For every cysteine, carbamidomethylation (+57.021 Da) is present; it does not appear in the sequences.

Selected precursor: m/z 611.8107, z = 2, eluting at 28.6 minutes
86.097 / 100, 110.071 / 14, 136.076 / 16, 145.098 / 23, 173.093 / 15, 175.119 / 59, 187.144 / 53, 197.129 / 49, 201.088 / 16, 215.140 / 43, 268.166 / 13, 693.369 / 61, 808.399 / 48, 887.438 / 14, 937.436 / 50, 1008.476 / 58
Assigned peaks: y1 175.119, y6 693.369, y7 808.399, y8 937.436, y9 1008.476, b2 215.140, b2-H2O 197.129, b3-H2O 268.166, a2 187.144, int(TA-CO) 145.098, int(TA) 173.093, int(AE) 201.088, imm. L/I 86.097, imm. Y 136.076
Match: LTAEDGYQAVR [fairly high, 90%]
Error: +6.4 ppm
Matched intensity: 96%
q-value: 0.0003
Observed mass: 1221.607 Da
Residues the ladder does not order: L1-T2, G6-V10

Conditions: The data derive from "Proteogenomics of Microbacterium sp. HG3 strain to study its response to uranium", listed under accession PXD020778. Derived from Microbacterium sp. Sample details: strain: HG3. Protease used: trypsin. Note that the instrument was Q Exactive HF.